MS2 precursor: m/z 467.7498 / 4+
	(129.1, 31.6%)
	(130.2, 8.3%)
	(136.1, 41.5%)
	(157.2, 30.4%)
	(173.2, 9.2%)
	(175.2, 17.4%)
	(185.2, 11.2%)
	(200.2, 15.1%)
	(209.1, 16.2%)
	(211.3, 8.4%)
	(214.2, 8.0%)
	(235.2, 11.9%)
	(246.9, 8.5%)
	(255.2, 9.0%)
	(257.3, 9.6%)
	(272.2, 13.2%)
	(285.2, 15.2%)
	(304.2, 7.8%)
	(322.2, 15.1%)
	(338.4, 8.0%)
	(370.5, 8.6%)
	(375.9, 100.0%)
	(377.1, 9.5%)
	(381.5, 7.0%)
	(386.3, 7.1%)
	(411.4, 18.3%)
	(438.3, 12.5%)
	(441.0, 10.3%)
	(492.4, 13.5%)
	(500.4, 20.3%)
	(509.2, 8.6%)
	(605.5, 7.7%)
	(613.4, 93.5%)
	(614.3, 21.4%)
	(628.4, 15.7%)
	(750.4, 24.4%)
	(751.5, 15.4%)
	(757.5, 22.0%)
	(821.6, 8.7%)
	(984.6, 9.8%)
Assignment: KGDHAIYVNIEKNNPR
Posterior probability: 99%
Mods: none; Chemical formula: C81H130N26O25; Intensity explained: 29%; Backbone bonds with an ion: 9 of 15; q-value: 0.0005; Observed mass: 1866.970 Da
Peak identities:
175.2,y1
272.2,y2
386.3,y3
500.4,y4
628.4,y5
757.5,y6
984.6,y8
438.3,b4
509.2,b5
157.2,y1-H2O
605.5,b6-NH3
255.2,y2-NH3 or b5++
136.1,immonium Y

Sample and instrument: This one is from Flavobacterium sp. 316. The study asks how rhizosphere Flavobacterium acquire phosphorus. The model strain Flavobacterium johnsoniae DSM2064 was grown in triplicate cultures in minimal medium with replete or deplete phosphate, and proteins were analysed by label-free shotgun proteomics. The sample: strain: DSM2064 (UW101); treatment: phosphate replete; dose: 1.4 mM KH2PO4; medium: Minimal A medium with glucose. The peptides result from digestion with trypsin. What were the spectra measured on? Orbitrap Fusion ETD. Low-resolution MS/MS; allow 0.5 m/z on fragment masses.